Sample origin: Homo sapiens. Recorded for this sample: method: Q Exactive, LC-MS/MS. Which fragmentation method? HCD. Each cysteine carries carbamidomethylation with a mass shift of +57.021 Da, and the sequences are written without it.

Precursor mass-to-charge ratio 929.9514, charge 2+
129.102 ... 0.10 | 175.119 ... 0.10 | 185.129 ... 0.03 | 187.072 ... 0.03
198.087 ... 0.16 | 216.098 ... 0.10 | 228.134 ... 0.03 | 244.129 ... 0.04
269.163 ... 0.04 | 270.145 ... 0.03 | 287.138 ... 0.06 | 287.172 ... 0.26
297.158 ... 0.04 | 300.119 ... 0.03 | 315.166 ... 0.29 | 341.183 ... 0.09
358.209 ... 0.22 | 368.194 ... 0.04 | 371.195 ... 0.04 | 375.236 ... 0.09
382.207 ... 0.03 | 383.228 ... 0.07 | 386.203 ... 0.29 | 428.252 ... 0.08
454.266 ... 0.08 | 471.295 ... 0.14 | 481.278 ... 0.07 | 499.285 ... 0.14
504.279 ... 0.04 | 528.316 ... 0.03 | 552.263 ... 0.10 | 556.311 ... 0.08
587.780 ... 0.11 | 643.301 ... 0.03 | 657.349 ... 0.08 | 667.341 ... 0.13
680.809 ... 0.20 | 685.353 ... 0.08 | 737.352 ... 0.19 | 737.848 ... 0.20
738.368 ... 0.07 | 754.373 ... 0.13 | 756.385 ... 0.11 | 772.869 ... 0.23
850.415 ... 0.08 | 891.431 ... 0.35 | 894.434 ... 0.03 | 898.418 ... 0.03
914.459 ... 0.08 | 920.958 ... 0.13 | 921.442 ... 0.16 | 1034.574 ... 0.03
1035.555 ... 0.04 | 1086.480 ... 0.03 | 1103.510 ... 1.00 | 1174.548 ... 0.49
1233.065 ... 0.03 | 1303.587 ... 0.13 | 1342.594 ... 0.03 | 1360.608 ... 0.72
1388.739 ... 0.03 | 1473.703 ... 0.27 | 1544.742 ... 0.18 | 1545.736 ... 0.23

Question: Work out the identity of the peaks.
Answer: 175.119 is y1, 185.129 is int AL, 187.072 is int GE, 198.087 is b3-H2O, 216.098 is b3, 228.134 is int GVA, 244.129 is int SGV, 287.172 is a4, 297.158 is b4-H2O, 315.166 is b4, 358.209 is y3-NH3, 368.194 is b5-H2O, 371.195 is int ALGE, 375.236 is y3, 386.203 is b5, 471.295 is a6, 481.278 is b6-H2O, 499.285 is b6, 504.279 is y4, 528.316 is a7, 552.263 is y9^2+, 556.311 is b7, 587.780 is y10^2+, 643.301 is y11-H2O^2+, 667.341 is y5, 680.809 is y12^2+, 685.353 is b8, 737.352 is y13^2+, 737.848 is y13^2+ M+1, 738.368 is b9-H2O, 754.373 is y6, 756.385 is b9, 772.869 is y14^2+, 891.431 is y7, 894.434 is y17^2+, 920.958 is parent-H2O^2+, 921.442 is parent-NH3^2+, 1086.480 is y9-NH3, 1103.510 is y9, 1174.548 is y10, 1303.587 is y11, 1342.594 is y12-H2O, 1360.608 is y12, 1473.703 is y13, 1544.742 is y14, 1545.736 is y14 M+1

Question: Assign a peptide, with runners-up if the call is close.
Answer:
- ASGVALGEAPDHSYESLR (very strong)

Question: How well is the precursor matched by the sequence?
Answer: The computed m/z is 929.9501; the error is therefore +1.4 ppm.

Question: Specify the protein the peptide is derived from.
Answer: Delta(3,5)-Delta(2,4)-dienoyl-CoA isomerase, mitochondrial (ECH1, Q13011), residues 42 to 59.